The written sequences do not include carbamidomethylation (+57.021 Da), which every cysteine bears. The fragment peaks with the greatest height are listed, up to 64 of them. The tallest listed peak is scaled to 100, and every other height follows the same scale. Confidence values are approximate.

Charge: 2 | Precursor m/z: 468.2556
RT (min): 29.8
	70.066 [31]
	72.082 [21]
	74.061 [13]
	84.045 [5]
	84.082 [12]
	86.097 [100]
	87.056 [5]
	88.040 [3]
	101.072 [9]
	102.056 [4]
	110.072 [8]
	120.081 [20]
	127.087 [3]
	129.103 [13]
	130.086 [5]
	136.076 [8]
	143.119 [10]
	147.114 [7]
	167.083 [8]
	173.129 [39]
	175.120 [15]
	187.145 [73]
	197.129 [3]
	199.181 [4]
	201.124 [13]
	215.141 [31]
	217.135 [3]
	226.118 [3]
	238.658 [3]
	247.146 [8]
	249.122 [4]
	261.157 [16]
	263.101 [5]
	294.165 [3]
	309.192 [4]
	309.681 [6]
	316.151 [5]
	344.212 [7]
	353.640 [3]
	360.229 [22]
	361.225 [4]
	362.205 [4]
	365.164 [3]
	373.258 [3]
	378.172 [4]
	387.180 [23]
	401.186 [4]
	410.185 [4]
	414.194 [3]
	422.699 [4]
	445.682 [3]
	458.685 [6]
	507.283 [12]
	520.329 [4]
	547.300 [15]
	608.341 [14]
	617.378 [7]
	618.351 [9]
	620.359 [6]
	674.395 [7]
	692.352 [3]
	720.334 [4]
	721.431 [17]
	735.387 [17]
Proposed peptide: SLDINAFR
Reliability: high
Close rivals: n/a
Precursor error: +10.1 ppm
Cleavages seen: 3 of 7
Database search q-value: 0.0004
Source protein: Stromal membrane-associated protein 2 (SMAP2, Q8WU79)
Residues: 127-134
Protein's organism: Homo sapiens
Ion assignments: 86.097 -> Imm-L/I | 87.056 -> Imm-N | 88.040 -> Imm-D | 120.081 -> Imm-F | 173.129 -> a2 | 175.120 -> y1 | 201.124 -> b2 | 316.151 -> b3 | 620.359 -> y5 | 735.387 -> y6
Likely co-fragmented peptide: HRPLNLGPFVVR/3 at m/z 468.95, with 373.258 -> y3 | 520.329 -> y4 | 617.378 -> y5 | 618.351 -> b5

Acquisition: The biological source of the sample is Homo sapiens. Enzyme used for proteolysis: trypsin. Recorded with HCD fragmentation (instrument: Q Exactive HF).